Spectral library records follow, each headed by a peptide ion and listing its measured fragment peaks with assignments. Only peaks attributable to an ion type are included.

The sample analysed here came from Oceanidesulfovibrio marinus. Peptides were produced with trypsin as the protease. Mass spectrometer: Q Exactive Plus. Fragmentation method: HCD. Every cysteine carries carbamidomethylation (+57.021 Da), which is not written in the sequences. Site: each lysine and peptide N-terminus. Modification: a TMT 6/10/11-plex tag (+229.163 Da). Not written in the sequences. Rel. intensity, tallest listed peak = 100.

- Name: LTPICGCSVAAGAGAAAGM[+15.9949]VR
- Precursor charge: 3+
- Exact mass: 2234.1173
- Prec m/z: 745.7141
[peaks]
(133.04, 32) C(cam) immonium
(158.09, 10) y1-NH3
(175.12, 74) y1
(200.10, 11) int AAG
(230.17, 71) cleaved tag
(257.12, 8) int AGAG
(258.14, 8) int SVA
(271.14, 8) int AAGA
(274.19, 12) y2
(343.25, 12) b1
(378.09, 8) int CGC
(414.25, 15) y4-CH4SO
(444.30, 38) b2
(478.24, 36) y4
(485.28, 14) y5-CH4SO
(549.28, 29) y5
(556.32, 20) y6-CH4SO
(620.32, 29) y6
(627.36, 14) y7-CH4SO
(654.44, 100) b4
(684.38, 46) y8-CH4SO
(691.35, 18) y7
(724.38, 9) precursor-CH4SO+++
(748.38, 57) y8
(755.41, 15) y9-CH4SO
(812.44, 50) y10-CH4SO
(814.47, 36) b5
(871.49, 23) b6
(876.43, 59) y10
(883.47, 24) y11-CH4SO
(947.47, 27) y11
(954.51, 23) y12-CH4SO
(1003.53, 13) a7
(1018.51, 27) y12
(1031.53, 23) b7
(1100.54, 34) b8-H2O
(1118.55, 21) b8
(1217.62, 12) b9
(1288.66, 8) b10
Probability correct: 99%

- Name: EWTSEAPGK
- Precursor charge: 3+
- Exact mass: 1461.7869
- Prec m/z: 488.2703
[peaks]
(102.06, 22) E immonium
(141.10, 2) int AP-CO
(155.08, 3) int PG
(169.10, 1) int AP
(171.08, 2) int TS-H2O
(173.09, 2) int EA-CO
(189.09, 1) int TS
(199.07, 11) int SE-H2O
(201.09, 1) int EA
(217.08, 6) int SE
(230.17, 18) cleaved tag
(265.68, 100) y3++
(301.20, 3) y4++
(331.22, 2) a1
(359.21, 11) b1
(376.28, 21) y1
(433.30, 58) y2
(530.35, 74) y3
(545.29, 10) b2
(601.39, 6) y4
(618.34, 2) a3
(628.33, 4) b3-H2O
(646.34, 14) b3
(705.38, 2) a4
(715.36, 16) b4-H2O
(733.37, 13) b4
(834.42, 8) a5
(844.40, 4) b5-H2O
(862.41, 32) b5
(905.46, 2) a6
(933.45, 8) b6
Probability correct: 99%

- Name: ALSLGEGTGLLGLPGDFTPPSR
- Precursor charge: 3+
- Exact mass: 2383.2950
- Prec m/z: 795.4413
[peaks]
(102.06, 3) E immonium
(120.08, 3) F immonium
(141.07, 4) int GT-H2O
(143.12, 5) int LG-CO
(155.08, 4) int PG
(159.08, 2) int GT
(171.11, 5) int LG
(175.12, 4) y1
(187.07, 5) int GE
(199.18, 2) int LL-CO
(227.18, 2) int LL
(230.17, 2) cleaved tag
(244.09, 3) int GEG
(270.11, 16) int PGD
(284.20, 5) int GLL
(300.16, 2) int LGE
(301.21, 3) b1
(341.22, 2) int GLLG
(359.20, 3) y3
(414.29, 8) b2
(417.18, 4) int PGDF
(438.24, 2) y4-H2O
(439.23, 12) y4-NH3
(456.26, 46) y4
(478.23, 3) y9-H2O++
(483.31, 2) b3-H2O
(487.24, 28) y9++
(501.32, 8) b3
(518.22, 5) int PGDFT
(543.78, 2) y10++
(557.30, 8) y5
(596.40, 5) b4-H2O
(614.41, 15) b4
(671.43, 9) b5
(704.37, 19) y6
(800.47, 15) b6
(819.40, 5) y7
(857.49, 8) b7
(876.42, 8) y8
(940.53, 2) b8-H2O
(955.46, 2) y9-H2O
(956.45, 3) y9-NH3
(958.54, 7) b8
(973.47, 100) y9
(997.55, 6) b9-H2O
(1015.56, 41) b9
(1086.56, 5) y10
(1100.66, 3) a10
(1110.63, 2) b10-H2O
(1128.64, 19) b10
(1143.58, 32) y11
(1241.73, 3) b11
(1256.66, 7) y12
(1298.75, 11) b12
(1383.84, 1) a13
(1411.84, 5) b13
Probability correct: 99%

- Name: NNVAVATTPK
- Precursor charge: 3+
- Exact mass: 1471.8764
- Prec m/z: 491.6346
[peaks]
(143.12, 3) int VA-CO
(145.10, 1) int AT-CO
(155.08, 6) int AT-H2O
(171.11, 3) int VA
(173.09, 1) int AT
(175.11, 2) int TT-CO
(185.09, 23) int TT-H2O
(203.10, 2) int TT
(230.17, 20) cleaved tag
(237.17, 30) y2++
(278.69, 3) y3-H2O++
(287.69, 3) y3++
(344.21, 2) b1
(376.28, 48) y1
(458.26, 21) b2
(473.33, 100) y2
(529.33, 3) a3
(556.37, 2) y3-H2O
(557.32, 25) b3
(574.38, 7) y3
(600.37, 2) a4
(610.35, 3) b4-H2O
(628.36, 71) b4
(675.42, 7) y4
(699.43, 2) a5
(727.43, 25) b5
(746.46, 5) y5
(798.47, 12) b6
(845.53, 1) y6
(881.50, 7) b7-H2O
Probability correct: 99%

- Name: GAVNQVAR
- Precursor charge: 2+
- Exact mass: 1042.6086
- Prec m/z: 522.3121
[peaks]
(101.07, 4) Q immonium
(112.09, 16) R-NH3 immonium
(157.11, 7) y1-H2O
(158.09, 23) y1-NH3
(175.12, 100) y1
(229.13, 21) y2-NH3
(230.17, 40) cleaved tag
(246.16, 5) y2
(287.19, 7) b1
(328.20, 4) y3-NH3
(330.23, 6) a2
(345.22, 5) y3
(358.23, 22) b2
(429.30, 3) a3
(457.30, 21) b3
(513.31, 4) precursor-H2O++
(513.80, 9) precursor-NH3++
(571.34, 19) b4
(587.32, 7) y5
(671.40, 5) a5
(699.40, 44) b5
(757.43, 6) y7
(798.47, 21) b6
(869.50, 13) b7
Probability correct: 99%